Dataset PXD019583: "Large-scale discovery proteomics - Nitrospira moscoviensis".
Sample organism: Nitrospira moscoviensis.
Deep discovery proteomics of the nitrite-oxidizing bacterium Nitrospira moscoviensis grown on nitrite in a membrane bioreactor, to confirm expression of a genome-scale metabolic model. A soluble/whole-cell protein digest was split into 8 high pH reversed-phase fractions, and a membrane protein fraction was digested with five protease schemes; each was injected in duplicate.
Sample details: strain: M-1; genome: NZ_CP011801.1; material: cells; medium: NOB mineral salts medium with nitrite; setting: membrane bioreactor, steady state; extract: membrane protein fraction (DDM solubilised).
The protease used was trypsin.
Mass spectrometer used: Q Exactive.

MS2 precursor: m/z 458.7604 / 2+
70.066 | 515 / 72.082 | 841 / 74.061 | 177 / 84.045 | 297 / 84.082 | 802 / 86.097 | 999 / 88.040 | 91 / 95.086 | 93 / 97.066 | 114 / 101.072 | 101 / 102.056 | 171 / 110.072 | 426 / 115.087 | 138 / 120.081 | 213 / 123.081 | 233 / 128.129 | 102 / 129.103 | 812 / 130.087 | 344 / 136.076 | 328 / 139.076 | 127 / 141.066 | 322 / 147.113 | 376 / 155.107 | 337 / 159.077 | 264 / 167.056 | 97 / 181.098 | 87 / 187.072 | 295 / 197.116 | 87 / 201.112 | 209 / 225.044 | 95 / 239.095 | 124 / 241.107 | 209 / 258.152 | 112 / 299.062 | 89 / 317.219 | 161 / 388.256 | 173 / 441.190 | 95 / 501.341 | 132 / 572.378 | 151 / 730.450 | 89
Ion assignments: Imm-T (74.06), Imm-K-NH3 (84.08), Imm-L/I (86.10), Imm-D (88.04), y1-H2O (129.10), y1-NH3 (130.09), y1 (147.11), a2 (159.08), b2 (187.07), y3 (317.22), y4 (388.26), y5 (501.34), y6 (572.38), y8 (730.45)
Peptide call: ADGTALAGLK (secure, 99%)
Modifications: none; Chemical formula: C39H69N11O14; Precursor mass error: +4.0 ppm; Cleavages seen: 6 of 9; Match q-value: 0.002; Protein: Multifunctional fusion protein (rplJL, A0A0K2G9H7); Residues: 62-71; Species: Nitrospira moscoviensis; Stretches of unproven order: A1-D2, G3-T4, G8-L9